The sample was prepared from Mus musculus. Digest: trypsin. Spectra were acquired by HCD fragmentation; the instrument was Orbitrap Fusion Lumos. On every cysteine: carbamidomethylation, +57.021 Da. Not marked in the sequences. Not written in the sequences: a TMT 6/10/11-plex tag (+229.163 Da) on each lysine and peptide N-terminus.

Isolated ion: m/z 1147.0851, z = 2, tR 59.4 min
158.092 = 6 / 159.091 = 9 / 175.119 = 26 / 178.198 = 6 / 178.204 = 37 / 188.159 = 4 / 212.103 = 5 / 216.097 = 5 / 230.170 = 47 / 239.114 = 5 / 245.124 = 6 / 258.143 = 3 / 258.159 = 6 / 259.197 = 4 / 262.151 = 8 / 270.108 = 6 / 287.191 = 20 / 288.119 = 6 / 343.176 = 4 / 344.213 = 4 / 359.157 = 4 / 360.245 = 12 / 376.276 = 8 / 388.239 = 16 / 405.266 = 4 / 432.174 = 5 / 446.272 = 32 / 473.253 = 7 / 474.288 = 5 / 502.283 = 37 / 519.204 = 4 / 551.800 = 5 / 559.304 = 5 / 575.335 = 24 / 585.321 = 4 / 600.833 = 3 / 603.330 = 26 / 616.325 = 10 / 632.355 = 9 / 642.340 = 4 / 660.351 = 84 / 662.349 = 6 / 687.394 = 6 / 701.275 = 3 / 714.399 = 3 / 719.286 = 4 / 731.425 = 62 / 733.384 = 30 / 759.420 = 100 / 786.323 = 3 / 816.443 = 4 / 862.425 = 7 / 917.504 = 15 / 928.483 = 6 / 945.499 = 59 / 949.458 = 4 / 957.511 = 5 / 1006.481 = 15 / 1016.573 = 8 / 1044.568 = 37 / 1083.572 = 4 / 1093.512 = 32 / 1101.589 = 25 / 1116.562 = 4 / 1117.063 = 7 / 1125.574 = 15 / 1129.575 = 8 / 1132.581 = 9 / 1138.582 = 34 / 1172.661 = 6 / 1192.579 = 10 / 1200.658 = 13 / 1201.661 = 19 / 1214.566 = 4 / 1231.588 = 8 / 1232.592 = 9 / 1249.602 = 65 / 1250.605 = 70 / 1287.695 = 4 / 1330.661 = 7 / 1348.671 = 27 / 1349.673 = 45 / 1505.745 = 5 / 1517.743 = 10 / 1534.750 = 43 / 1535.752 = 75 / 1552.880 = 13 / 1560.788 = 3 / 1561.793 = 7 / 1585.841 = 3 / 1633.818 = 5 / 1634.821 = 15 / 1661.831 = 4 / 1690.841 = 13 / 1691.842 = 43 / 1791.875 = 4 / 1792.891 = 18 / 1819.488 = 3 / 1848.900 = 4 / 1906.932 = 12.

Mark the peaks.
158.092 [y1-NH3]; 159.091 [imm. W]; 175.119 [y1]; 216.097 [internal TN]; 230.170 [intact tag]; 245.124 [y2-NH3]; 258.143 [internal TGV]; 259.197 [a1]; 262.151 [y2]; 270.108 [internal SEA-H2O]; 287.191 [b1]; 288.119 [internal SEA]; 343.176 [internal GVW]; 359.157 [internal ASEA]; 360.245 [a2]; 388.239 [b2]; 446.272 [y4]; 474.288 [a3]; 502.283 [b3]; 575.335 [a4]; 585.321 [b4-H2O]; 603.330 [b4]; 632.355 [a5]; 642.340 [b5-H2O]; 660.351 [b5]; 662.349 [y6]; 731.425 [a6]; 733.384 [y7]; 759.420 [b6]; 862.425 [y8]; 917.504 [a7]; 945.499 [b7]; 949.458 [y9]; 1006.481 [y10]; 1016.573 [a8]; 1044.568 [b8]; 1083.572 [b9-H2O]; 1093.512 [y11]; 1101.589 [b9]; 1172.661 [a10]; 1192.579 [y12]; 1200.658 [b10]; 1231.588 [y13-H2O]; 1232.592 [y13-H2O isotope]; 1249.602 [y13]; 1250.605 [y13 isotope]; 1287.695 [b11]; 1330.661 [y14-H2O]; 1348.671 [y14]; 1534.750 [y15]; 1535.752 [y15 isotope]; 1560.788 [b14]; 1633.818 [y16]; 1690.841 [y17]; 1791.875 [y18]

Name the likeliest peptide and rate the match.
GTNTGVWVGVSGSEASEALSR, 99%